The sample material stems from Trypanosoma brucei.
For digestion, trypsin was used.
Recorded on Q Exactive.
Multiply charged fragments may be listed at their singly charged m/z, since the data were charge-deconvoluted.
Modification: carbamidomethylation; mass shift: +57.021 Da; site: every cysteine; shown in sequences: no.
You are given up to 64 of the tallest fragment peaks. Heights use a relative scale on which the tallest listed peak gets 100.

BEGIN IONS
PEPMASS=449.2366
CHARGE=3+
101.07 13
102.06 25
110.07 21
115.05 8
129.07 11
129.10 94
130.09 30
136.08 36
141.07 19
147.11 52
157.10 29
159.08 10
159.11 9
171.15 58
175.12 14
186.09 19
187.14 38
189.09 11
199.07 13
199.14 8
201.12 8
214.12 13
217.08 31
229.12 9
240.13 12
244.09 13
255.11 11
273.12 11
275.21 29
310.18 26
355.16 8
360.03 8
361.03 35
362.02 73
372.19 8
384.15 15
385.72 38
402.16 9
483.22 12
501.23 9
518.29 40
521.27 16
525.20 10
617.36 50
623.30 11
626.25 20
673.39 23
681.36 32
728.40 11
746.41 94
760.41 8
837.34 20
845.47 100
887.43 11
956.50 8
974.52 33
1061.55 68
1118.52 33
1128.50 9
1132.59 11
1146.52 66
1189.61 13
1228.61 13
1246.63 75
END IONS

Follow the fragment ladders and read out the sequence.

Precursor record: m/z 449.2366 | charge 3+ | neutral mass 1344.688 Da.

y series, read from the C-terminus, beginning at water plus a proton (19.018):
y1 147.11: +128.09 = K
y2 275.21: +128.10 = K
y4 518.29: +243.08 = tentatively D + Q, or E + N, order unknown
y5 617.36: +99.07 = V
y6 746.41: +129.05 = E
y7 845.47: +99.06 = V
y8 974.52: +129.05 = E
y9 1061.55: +87.03 = S
y10 1132.59: +71.04 = A
y11 1189.61: +57.02 = G
y12 1246.63: +57.02 = G
Step from the last y ion to MH+: 99.07 = V

Series: b; read from: N-terminus; start: a proton (1.007):
b 157.10: +156.09 = tentatively R, or G + V, order unknown
b 214.12: +57.02 = G
b 372.19: +158.07 = tentatively A + S, or G + T, order unknown
b 501.23: +129.04 = E

That gives VGGASEVEV(243.08 Da)KK; these steps do not settle the rest.

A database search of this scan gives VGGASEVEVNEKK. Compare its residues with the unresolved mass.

The gap of 243.08 is NE, calculated 243.086.
The whole peptide comes to 1344.689 Da, against 1344.688 measured.

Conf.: confident
Ions assigned: {"101.07": "int(GA-CO)", "102.06": "E immonium", "115.05": "int(GG)", "129.07": "int(GA)", "129.10": "a2", "130.09": "y1-NH3", "141.07": "int(AS-H2O)", "147.11": "y1", "157.10": "b2", "159.08": "int(AS)", "186.09": "int(GGA)", "189.09": "int(SE-CO)", "199.07": "int(SE-H2O)", "201.12": "int(EV-CO)", "214.12": "b3", "217.08": "int(SE)", "229.12": "int(EV)", "244.09": "int(NE)", "273.12": "int(GGAS)", "275.21": "y2", "372.19": "b5", "483.22": "b6-H2O", "501.23": "b6", "518.29": "y4", "617.36": "y5", "728.40": "y6-H2O", "746.41": "y6", "845.47": "y7", "956.50": "y8-H2O", "974.52": "y8", "1061.55": "y9", "1132.59": "y10", "1189.61": "y11", "1228.61": "y12-H2O", "1246.63": "y12"}